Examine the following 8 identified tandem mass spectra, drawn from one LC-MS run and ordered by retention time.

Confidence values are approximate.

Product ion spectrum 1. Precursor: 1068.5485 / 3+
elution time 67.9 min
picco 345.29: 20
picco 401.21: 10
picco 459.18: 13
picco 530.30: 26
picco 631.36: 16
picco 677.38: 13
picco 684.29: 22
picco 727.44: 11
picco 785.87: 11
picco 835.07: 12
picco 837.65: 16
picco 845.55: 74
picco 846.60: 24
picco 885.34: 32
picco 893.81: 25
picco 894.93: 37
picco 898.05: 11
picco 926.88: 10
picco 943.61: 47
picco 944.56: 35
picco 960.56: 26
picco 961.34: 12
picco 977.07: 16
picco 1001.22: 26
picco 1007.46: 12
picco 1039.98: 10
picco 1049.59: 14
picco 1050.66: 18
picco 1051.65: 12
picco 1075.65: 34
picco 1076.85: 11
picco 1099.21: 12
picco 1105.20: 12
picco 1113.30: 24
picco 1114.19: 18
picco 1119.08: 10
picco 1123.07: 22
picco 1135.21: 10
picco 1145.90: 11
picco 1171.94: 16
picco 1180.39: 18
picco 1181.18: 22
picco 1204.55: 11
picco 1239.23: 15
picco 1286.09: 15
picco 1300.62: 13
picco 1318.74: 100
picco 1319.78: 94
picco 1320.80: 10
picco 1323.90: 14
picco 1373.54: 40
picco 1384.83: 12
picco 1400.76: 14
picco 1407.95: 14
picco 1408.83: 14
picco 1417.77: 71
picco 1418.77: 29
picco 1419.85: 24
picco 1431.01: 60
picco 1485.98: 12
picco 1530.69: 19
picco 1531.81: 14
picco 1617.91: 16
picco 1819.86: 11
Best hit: NKLPDRDFVSLVTTSLVNEDDPAFANPTK (confidence 99%)
Elemental formula: C141H223N37O48
Precursor error: +2.8 ppm
Intensity explained: 49%
Species: Cutibacterium granulosum
Observed mass: 3202.624 Da
Residues whose order the peaks leave open: N1-V12, P22-A23, P27-K29
Assigned peaks: y12 or y24^2+ 1318.74, y8 845.55, y13 1417.77, b17^2+ 943.61, b25^2+ 1373.54, y10 1075.65, b16-H2O^2+ 885.34, y13 M+1 1418.77, y9 960.56, y5 530.30, y8 M+1 846.60, b20^2+ 1123.07, y3 345.29, y14 1530.69, b21^2+ 1180.39, y15 1617.91, b15^2+ 837.65, y14 M+1 1531.81, y13-NH3 1400.76, y12-H2O 1300.62, y6 677.38, b12 1384.83, b13 1485.98, y11 1204.55, y17 1819.86

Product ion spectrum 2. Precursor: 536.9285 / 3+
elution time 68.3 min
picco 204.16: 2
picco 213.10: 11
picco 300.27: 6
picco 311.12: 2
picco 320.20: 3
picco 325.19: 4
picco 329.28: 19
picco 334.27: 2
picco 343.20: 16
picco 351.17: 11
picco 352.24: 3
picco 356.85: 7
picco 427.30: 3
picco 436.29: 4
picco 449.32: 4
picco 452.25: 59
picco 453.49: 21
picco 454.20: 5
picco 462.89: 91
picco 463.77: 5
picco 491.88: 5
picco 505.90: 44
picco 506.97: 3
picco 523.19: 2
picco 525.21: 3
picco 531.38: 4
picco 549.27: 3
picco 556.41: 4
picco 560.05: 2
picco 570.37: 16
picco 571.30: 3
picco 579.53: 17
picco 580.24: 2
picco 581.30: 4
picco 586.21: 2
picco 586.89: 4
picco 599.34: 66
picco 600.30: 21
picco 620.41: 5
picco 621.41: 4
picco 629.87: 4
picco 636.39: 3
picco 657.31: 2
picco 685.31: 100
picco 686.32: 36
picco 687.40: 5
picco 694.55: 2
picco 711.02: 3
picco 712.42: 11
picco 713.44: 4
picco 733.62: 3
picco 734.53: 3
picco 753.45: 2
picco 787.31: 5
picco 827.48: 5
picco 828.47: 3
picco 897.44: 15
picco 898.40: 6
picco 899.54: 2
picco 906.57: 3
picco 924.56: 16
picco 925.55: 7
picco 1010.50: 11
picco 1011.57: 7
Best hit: DGEHFVPDLFTFGK (confidence 99%)
Elemental formula: C76H105N17O22
Precursor error: +1.0 ppm
Intensity explained: 78%
Observed mass: 1607.764 Da
Residues whose order the peaks leave open: D1-F5, G13-K14
Assigned peaks: b6 685.31, y8^2+ 462.89, y5 599.34, y4 452.25, b9^2+ 505.90, b6 M+1 686.32, y5 M+1 600.30, b10^2+ 579.53, b10-H2O^2+ 570.37, b6^2+ 343.20, y8 924.56, b8 897.44, y6 712.42, b9 1010.50, y3 351.17, y8 M+1 925.55, b9 M+1 1011.57, b8 M+1 898.40, y7 827.48, y6 M+1 713.44, b8^2+ 449.32, y5-H2O 581.30, b11^2+ 629.87, y7 M+1 828.47, y3 M+1 352.24, b5 586.21, y2 204.16

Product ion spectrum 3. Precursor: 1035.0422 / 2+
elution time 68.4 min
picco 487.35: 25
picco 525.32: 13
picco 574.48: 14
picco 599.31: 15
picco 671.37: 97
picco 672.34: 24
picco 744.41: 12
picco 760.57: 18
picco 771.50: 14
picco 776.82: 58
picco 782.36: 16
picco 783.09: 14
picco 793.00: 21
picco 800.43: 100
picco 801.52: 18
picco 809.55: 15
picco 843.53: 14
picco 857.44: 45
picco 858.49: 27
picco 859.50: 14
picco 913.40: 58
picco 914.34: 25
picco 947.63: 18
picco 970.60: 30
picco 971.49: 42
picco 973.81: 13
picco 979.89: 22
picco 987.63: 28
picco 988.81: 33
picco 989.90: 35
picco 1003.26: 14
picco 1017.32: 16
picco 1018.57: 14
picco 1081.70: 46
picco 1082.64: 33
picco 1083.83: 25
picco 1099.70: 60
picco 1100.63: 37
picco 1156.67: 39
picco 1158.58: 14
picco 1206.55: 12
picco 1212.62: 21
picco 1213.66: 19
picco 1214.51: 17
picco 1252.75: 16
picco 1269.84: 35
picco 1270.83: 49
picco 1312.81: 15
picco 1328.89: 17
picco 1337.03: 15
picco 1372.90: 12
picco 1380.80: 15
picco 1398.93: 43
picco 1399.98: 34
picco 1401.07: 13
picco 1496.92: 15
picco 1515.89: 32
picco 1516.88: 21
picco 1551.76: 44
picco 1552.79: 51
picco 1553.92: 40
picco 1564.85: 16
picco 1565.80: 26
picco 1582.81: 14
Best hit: IAAGQLGM(+15.99)VLWLEPSPAGDK (confidence 90%)
Elemental formula: C93H149N23O28S
Precursor error: +1.7 ppm
Intensity explained: 51%
Observed mass: 2068.070 Da
Residues whose order the peaks leave open: I1-L6, G7-V9, P16-K20
Assigned peaks: y8 800.43, y7 671.37, y10 1099.70, y9 913.40, b9 857.44, b13 1398.93, b11 1156.67, y10 M+1 1100.63, b12 1269.84, b13 M+1 1399.98, y14 1515.89, b10 970.60, b9 M+1 858.49, b15-NH3 1565.80, y5 487.35, y9 M+1 914.34, y7 M+1 672.34, y11 1212.62, y14 M+1 1516.88, y11 M+1 1213.66, y8 M+1 801.52, y8-H2O 782.36, b12-NH3 1252.75, b15-H2O 1564.85, b13-H2O 1380.80, y6 574.48, b15 1582.81

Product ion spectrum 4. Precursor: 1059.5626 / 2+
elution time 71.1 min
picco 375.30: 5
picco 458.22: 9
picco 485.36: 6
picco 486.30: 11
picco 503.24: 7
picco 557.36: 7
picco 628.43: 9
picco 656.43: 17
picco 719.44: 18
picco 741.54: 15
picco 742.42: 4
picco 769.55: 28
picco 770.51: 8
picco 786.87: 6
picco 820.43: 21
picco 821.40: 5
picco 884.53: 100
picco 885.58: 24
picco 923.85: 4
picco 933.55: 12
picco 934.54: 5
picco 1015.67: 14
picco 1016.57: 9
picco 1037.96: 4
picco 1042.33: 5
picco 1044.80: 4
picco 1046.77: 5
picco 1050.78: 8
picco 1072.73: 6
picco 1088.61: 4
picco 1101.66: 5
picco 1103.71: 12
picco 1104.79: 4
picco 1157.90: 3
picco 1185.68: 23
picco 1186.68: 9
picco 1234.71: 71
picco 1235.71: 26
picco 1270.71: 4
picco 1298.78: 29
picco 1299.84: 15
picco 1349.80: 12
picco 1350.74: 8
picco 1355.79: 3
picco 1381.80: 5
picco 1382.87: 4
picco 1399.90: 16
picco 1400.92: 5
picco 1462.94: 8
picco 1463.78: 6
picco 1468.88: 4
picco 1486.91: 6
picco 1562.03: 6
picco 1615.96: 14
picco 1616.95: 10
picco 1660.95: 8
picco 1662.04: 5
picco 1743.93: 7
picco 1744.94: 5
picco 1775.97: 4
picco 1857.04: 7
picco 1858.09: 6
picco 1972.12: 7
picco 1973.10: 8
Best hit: SVRDVVIDMGLLTSEQLDK (confidence 99%)
Elemental formula: C90H156N24O32S
Precursor error: +3.2 ppm
Intensity explained: 94%
Species: Cutibacterium granulosum
Observed mass: 2117.111 Da
Residues whose order the peaks leave open: S1-R3
Assigned peaks: b8 884.53, y11 1234.71, b12 1298.78, b7 769.55, y11 M+1 1235.71, b8 M+1 885.58, b11 1185.68, y7 820.43, y6 719.44, b6 656.43, b13 1399.90, a7 741.54, b12 M+1 1299.84, b9 1015.67, b15 1615.96, y8 933.55, y12 1349.80, y10 1103.71, y4-NH3 486.30, b15 M+1 1616.95, b9 M+1 1016.57, a6 628.43, b11 M+1 1186.68, b4 458.22, y12 M+1 1350.74, precursor-H2O^2+ 1050.78, b7 M+1 770.51, y13 1462.94, b18 M+1 1973.10, y15 1660.95, y4 503.24, b5 557.36, b16 1743.93, b17 1857.04, b18 1972.12, y4-H2O 485.36, b17 M+1 1858.09, y13 M+1 1463.78, y14 1562.03, b14 1486.91, b10 1072.73, y9 1046.77, b13-H2O 1381.80, y7 M+1 821.40, b13 M+1 1400.92, y8 M+1 934.54, b16 M+1 1744.94, y3 375.30, y15 M+1 1662.04, y10 M+1 1104.79, a12 1270.71, y16 1775.97, b14-H2O 1468.88

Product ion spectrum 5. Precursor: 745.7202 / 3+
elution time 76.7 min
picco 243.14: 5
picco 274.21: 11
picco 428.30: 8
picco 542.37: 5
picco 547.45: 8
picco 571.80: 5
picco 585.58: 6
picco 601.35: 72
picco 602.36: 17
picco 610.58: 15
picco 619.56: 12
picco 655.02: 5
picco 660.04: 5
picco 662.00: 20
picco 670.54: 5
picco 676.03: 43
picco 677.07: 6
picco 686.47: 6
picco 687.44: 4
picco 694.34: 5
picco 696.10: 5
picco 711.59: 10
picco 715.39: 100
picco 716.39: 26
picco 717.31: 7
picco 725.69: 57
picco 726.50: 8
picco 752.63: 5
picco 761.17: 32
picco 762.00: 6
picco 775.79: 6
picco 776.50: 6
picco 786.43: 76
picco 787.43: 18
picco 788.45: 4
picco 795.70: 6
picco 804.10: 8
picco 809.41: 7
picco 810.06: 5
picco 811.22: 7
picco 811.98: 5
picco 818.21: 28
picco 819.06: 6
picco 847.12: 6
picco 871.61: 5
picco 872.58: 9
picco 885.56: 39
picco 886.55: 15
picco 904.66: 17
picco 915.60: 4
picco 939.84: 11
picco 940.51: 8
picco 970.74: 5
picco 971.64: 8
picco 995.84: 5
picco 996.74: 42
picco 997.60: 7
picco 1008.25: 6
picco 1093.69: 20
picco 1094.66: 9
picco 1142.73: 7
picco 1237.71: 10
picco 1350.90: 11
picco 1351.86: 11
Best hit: MLADALEHLVSGIVANPDDVR (confidence 90%)
Elemental formula: C96H159N27O32S
Precursor error: +1.0 ppm
Intensity explained: 68%
Species: Cutibacterium granulosum
Observed mass: 2234.139 Da
Residues whose order the peaks leave open: M1-L6, E7-V10, S11-G12, P17-D19, V20-R21
Assigned peaks: y6 715.39, y7 786.43, y5 601.35, b14^2+ 725.69, b13^2+ 676.03, y8 885.56, b15^2+ 761.17, b16^2+ 818.21, y6 M+1 716.39, b10 1093.69, y7 M+1 787.43, y5 M+1 602.36, b12-H2O^2+ 610.58, y8 M+1 886.55, b12^2+ 619.56, b13 1350.90, b13 M+1 1351.86, y2 274.21, b12 1237.71, b10 M+1 1094.66, b10^2+ 547.45, y15^2+ 811.22, y11 1142.73, y11^2+ 571.80

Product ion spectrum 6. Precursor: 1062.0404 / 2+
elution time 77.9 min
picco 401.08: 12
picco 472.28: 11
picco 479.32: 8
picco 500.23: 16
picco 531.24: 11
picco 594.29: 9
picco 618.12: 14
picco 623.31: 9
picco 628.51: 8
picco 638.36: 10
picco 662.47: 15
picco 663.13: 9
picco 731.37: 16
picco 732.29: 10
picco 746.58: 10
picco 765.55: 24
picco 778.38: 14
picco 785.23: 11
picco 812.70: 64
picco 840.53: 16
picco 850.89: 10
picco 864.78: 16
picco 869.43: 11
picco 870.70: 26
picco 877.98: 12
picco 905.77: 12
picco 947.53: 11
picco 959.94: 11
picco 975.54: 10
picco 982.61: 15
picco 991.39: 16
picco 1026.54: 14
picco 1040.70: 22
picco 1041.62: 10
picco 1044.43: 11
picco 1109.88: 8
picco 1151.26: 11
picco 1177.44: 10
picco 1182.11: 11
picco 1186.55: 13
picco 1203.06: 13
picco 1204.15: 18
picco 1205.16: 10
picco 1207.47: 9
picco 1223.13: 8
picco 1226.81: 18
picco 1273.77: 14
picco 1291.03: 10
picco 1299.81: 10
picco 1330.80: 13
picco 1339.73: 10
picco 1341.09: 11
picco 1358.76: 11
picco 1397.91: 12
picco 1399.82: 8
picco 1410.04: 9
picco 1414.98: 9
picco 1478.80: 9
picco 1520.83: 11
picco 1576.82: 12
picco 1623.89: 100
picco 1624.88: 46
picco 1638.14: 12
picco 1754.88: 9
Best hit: VGLVMPEGPYDTVAGFLMAR (confidence 90%)
Elemental formula: C96H151N23O27S2
Precursor error: +3.4 ppm
Intensity explained: 34%
Species: Cutibacterium granulosum
Observed mass: 2122.066 Da
Residues whose order the peaks leave open: V1-V4, P6-E7, G8-T12, A14-R20
Assigned peaks: y15 1623.89, y15^2+ 812.70, y15 M+1 1624.88, y7 or b8-H2O 765.55, b5 500.23, y8 864.78, y13 1397.91, y16^2+ 877.98, b13 1358.76, a5 or y4-H2O 472.28, y16 1754.88

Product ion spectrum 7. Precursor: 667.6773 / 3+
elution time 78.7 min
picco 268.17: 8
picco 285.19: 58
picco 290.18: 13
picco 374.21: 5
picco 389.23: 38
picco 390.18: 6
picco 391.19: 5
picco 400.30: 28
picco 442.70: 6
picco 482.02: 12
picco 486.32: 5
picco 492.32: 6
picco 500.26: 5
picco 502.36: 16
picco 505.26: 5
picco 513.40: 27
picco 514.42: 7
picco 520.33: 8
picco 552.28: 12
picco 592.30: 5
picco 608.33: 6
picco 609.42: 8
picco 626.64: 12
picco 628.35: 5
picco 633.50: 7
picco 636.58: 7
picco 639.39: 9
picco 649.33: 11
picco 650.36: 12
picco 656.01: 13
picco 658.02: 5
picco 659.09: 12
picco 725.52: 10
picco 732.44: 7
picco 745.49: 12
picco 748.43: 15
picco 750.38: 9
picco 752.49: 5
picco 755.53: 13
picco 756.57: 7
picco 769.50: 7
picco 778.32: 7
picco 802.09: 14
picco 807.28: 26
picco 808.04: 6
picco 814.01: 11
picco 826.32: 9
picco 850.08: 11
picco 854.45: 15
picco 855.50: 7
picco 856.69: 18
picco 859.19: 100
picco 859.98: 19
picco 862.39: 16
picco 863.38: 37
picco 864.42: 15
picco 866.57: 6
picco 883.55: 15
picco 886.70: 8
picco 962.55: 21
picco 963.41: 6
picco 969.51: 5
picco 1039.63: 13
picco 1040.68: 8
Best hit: NGIPGLSMIGVVDDMIVDR (confidence 99%)
Elemental formula: C85H145N23O28S2
Precursor error: +1.5 ppm
Intensity explained: 58%
Species: Cutibacterium granulosum
Observed mass: 2000.010 Da
Residues whose order the peaks leave open: N1-I3, P4-L6, M8-I9, G10-V11, D18-R19
Assigned peaks: y16^2+ 859.19, b3 285.19, y3 389.23, y7 863.38, b16^2+ 807.28, y8 962.55, b17^2+ 856.69, y4 502.36, b9 883.55, y7 M+1 864.42, y6 748.43, b11 1039.63, y2 290.18, b6 552.28, y8^2+ 482.02, y16-H2O^2+ 850.08, y13^2+ 725.52, b15^2+ 750.38, b7 639.39, b11^2+ 520.33, b11 M+1 1040.68, b3-NH3 268.17, y5 633.50, y3 M+1 390.18, y8 M+1 963.41, b8-H2O 752.49

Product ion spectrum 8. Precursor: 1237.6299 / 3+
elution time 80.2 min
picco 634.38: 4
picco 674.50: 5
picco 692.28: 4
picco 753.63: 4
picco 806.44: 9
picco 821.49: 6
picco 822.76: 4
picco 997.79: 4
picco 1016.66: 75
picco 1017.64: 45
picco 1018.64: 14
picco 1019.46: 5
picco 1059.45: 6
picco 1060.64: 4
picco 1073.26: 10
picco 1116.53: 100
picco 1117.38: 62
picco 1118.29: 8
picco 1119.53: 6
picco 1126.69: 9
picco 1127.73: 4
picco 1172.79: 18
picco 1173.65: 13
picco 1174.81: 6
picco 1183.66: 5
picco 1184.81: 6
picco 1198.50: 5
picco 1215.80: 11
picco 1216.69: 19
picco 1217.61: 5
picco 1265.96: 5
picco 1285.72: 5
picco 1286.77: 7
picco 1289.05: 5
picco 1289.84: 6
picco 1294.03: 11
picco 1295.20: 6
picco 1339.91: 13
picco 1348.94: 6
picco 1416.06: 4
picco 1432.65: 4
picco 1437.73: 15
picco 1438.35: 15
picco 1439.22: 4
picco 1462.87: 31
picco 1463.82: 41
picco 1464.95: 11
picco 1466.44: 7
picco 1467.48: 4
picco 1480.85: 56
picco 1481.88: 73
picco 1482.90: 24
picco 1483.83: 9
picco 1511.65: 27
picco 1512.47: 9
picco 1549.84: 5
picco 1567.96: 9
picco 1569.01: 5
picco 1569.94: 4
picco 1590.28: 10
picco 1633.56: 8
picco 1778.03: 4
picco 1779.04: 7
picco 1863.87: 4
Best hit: DLLAQVLEDEGPTVSPIGSFNNEIGVPLTAC(+57.02)AVER (confidence 90%)
Elemental formula: C161H260N42O56S
Precursor error: +4.6 ppm
Intensity explained: 49%
Species: Cutibacterium granulosum
Observed mass: 3709.868 Da
Residues whose order the peaks leave open: D1-L7, E8-E10, P12-V14, P16-I17, G18-E23, G25-V26, P27-L28, T29-A30, C31-R35
Assigned peaks: y21^2+ 1116.53, y9 1016.66, b14 1480.85, y9 M+1 1017.64, b14-NH3 1463.82, b14-H2O 1462.87, y11 1172.79, y11 M+1 1173.65, b14-NH3 M+1 1464.95, b15 1567.96, b10 1126.69, y7 806.44, b25-H2O^2+ 1289.84, y12 1285.72, b15 M+1 1569.01, b15-H2O 1549.84, b11 1183.66, b10 M+1 1127.73, b7 753.63, y5 634.38, b17 1778.03

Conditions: The sample was taken from Cutibacterium granulosum DSM 20700. Proteins were proteolysed with trypsin. Precursors were fragmented using CID; instrument: Orbitrap Fusion Lumos. MS2 resolution: low (0.5 m/z tolerance).